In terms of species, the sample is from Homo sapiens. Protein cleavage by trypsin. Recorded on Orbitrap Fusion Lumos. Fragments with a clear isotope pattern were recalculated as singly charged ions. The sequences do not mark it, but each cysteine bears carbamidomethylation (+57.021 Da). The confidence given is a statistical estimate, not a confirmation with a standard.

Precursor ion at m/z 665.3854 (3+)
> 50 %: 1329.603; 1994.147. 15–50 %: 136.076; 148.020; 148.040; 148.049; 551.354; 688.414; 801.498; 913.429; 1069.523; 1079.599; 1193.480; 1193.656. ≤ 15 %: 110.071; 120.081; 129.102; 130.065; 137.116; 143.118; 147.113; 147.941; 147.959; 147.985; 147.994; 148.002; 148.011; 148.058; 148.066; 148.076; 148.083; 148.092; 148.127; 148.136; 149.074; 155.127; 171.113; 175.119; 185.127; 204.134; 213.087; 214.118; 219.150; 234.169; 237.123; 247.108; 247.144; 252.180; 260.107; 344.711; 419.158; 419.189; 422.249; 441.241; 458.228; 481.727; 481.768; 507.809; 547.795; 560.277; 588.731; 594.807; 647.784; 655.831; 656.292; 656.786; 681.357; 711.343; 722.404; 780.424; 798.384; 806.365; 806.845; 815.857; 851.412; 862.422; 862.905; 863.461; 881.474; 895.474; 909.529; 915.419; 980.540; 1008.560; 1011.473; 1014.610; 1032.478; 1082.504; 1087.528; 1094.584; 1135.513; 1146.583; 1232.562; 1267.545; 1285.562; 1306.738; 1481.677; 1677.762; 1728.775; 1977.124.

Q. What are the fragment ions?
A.
185.127 y1 +R(+10.01)
551.354 y5
688.414 y6 +H
344.711 y6++
801.498 y7 +L
1014.610 y9 +NV
507.809 y9++
681.357 b6
780.424 b7 +V
881.474 b8 +T
441.241 b8++
980.540 b9 +V
1094.584 b10 +N
547.795 b10++
1193.656 b11 +V
1306.738 b12 +L
722.404 b13++ +H
863.461 b8-H2O
481.768 b9-H2O++
1994.147 prec
110.071 Imm-H

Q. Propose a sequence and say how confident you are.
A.
1. R(+10.01)LEGTNVTVNVLHPGIVR(+10.01) (confidence 0.99)

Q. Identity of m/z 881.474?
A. Ion b8 is the peak at m/z 881.474: the first 8 residues (RLEGTNVT), charge 1+.

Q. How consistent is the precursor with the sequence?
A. The calculated m/z is 665.3851, so the error is +0.4 ppm.